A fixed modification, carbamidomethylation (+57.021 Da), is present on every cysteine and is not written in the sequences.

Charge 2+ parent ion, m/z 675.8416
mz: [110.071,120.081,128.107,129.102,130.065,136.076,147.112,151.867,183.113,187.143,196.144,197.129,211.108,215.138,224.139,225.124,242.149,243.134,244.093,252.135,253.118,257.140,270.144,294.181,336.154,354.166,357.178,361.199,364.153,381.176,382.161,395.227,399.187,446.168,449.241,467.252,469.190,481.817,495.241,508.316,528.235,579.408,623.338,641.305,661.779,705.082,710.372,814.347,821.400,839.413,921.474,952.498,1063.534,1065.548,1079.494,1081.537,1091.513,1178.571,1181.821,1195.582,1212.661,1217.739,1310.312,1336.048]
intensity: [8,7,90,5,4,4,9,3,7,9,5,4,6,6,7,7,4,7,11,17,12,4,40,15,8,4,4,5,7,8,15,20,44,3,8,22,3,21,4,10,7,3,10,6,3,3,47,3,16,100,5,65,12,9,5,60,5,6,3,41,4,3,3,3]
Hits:
- [Acetyl]-LNELESDLTFK [99%]
Modifications: acetylation on the N-terminus; Chemical formula: C60H95N13O22; Theoretical neutral mass: 1349.6715 Da; Precursor mass error: -2.1 ppm; Intensity explained: 78%; From protein: Pyridoxal-dependent decarboxylase domain-containing protein 1 (PDXDC1, Q6P996); Location: 552-562; Taxon: Homo sapiens; Stretches of unproven order: none
Peak assignments: 120.08 is imm. F, 128.11 is a1, 129.10 is y1-H2O, 147.11 is y1, 187.14 is internal LT-CO, 197.13 is internal LT-H2O, 215.14 is internal LT, 225.12 is internal EL-H2O, 242.15 is a2, 243.13 is internal EL, 244.09 is internal NE, 252.14 is b2-H2O, 253.12 is b2-NH3, 270.14 is b2, 294.18 is y2, 357.18 is internal NEL, 381.18 is b3-H2O, 382.16 is b3-NH3, 395.23 is y3, 399.19 is b3, 495.24 is b4-NH3, 508.32 is y4, 623.34 is y5, 710.37 is y6, 821.40 is y7-H2O, 839.41 is y7, 952.50 is y8, 1063.53 is y9-H2O, 1081.54 is y9, 1195.58 is y10

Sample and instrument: The origin of the sample is Homo sapiens. Proteins were cut into peptides with trypsin. Fragmentation mode: HCD.